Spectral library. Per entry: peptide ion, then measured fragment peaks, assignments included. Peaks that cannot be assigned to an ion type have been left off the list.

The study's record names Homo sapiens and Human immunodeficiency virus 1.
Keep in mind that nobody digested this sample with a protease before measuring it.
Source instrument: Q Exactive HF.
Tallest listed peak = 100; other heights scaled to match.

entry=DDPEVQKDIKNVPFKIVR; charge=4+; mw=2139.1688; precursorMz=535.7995
175.119:5 = y1
203.066:5 = a2
231.061:4 = b2
357.177:4 = EVQ internal
387.271:3 = y3
515.366:2 = y4
662.435:2 = y5
697.352:5 = PEVQKD internal
759.487:20 = y6
972.598:5 = y8
1100.691:4 = y9
1213.777:16 = y10
1328.804:3 = y11
1456.898:4 = y12
1584.960:2 = y13
1684.027:15 = y14
1795.054:3 = y15-H2O
1813.067:11 = y15
1910.120:100 = y16
Certainty: 0.99

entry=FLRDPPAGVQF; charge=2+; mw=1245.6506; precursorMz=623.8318
86.097:38 = L/I immonium
101.071:25 = Q immonium
120.081:21 = F immonium
166.086:11 = y1
226.119:45 = PAG internal
228.134:8 = AGV internal
233.165:6 = a2
276.134:46 = y2-H2O
277.118:45 = y2-NH3
285.156:4 = GVQ internal
294.145:19 = y2
417.261:7 = b3
482.272:16 = LRDP internal
532.288:23 = b4
550.299:2 = y10++
629.341:4 = b5
715.377:7 = y7
797.430:21 = b7
826.457:5 = a8
854.451:100 = b8
925.525:62 = a9
953.519:71 = b9
986.504:3 = y9
1081.580:9 = b10
Certainty: 0.99